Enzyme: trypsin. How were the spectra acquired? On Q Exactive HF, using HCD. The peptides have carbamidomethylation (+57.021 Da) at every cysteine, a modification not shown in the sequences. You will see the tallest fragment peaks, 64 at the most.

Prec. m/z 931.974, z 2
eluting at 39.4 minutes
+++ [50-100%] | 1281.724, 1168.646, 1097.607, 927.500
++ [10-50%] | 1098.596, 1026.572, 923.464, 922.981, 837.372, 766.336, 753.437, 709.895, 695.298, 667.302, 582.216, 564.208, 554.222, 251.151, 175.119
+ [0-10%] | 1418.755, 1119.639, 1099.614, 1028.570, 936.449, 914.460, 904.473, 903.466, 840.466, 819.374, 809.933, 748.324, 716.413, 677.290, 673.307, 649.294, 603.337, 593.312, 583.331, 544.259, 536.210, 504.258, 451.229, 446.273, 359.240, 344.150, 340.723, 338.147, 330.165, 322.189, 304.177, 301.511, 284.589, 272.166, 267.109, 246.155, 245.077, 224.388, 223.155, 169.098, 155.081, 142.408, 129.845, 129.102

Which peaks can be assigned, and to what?
1168.646,y(12)
1097.607,y(11)
927.500,y(9)
1281.724,y(13)
695.298,b(6)
582.216,b(5)
1026.572,y(10)
766.336,b(7)
554.222,a(5)
564.208,b(5)-H2O
837.372,b(8)
667.302,a(6)
251.151,internal-HL
175.119,y(1)
923.464,parent-NH3(2+)
709.895,y(14)(2+)
753.437,y(7)
936.449,b(9)
446.273,y(4)
840.466,y(8)
267.109,internal-EH
583.331,y(5)
338.147,internal-AEH
677.290,b(6)-H2O
748.324,b(7)-H2O
223.155,internal-HL-CO
246.155,y(2)
322.189,internal-HLA
809.933,y(16)(2+)
359.240,y(3)
245.077,b(2)
451.229,internal-AEHL

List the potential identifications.
EDAEHLAAVSSGLHSLAR
Probability correct: 0.99

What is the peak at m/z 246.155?
m/z 246.155 represents y(2), namely the last 2 residues (AR), charge 1+.

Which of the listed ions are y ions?
y1, y2, y3, y4, y5, y7, y8, y9, y10, y11, y12, y13, y14 and y16.

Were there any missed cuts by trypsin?
Zero.